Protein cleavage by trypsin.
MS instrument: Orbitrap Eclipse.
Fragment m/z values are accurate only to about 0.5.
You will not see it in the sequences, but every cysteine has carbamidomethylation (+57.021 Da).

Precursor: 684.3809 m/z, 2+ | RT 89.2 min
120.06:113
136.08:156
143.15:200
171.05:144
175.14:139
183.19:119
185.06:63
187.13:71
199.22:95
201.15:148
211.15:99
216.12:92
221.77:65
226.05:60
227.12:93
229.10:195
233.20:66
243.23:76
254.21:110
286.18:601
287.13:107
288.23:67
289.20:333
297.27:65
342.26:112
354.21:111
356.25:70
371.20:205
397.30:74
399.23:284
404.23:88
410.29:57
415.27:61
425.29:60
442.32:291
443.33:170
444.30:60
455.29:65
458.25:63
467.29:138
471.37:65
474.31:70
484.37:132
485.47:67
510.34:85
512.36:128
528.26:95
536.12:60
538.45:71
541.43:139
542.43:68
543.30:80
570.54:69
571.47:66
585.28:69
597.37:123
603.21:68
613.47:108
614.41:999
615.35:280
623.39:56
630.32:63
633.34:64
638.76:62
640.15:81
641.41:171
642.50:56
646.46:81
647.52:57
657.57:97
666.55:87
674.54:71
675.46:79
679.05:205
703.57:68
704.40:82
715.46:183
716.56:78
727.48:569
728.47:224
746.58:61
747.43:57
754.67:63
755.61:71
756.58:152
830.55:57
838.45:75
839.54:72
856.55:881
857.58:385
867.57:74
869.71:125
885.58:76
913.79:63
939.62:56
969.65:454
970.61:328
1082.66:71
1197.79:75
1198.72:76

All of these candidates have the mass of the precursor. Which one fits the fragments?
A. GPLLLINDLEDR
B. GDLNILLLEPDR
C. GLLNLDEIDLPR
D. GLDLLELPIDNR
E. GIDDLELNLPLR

Option: D; peptide: GLDLLELPIDNR.

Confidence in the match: 99%
Peak assignments:
- 175.14: y1 +R
- 289.20: y2 +N
- 404.23: y3 +D
- 614.41: y5 +PI
- 727.48: y6 +L
- 856.55: y7 +E
- 969.65: y8 +L
- 1082.66: y9 +L
- 1197.79: y10 +D
- 171.05: b2 +GL
- 286.18: b3 +D
- 399.23: b4 +L
- 512.36: b5 +L
- 641.41: b6 +E
- 597.37: y5-NH3
- 838.45: y7-H2O
- 623.39: b6-H2O
- 143.15: a2
- 371.20: a4
- 484.37: a5
- 675.46: p-H2O 2+
- 615.35: y5 M+1
- 642.50: b6 M+1
- 728.47: y6 M+1
- 857.58: y7 M+1
- 970.61: y8 M+1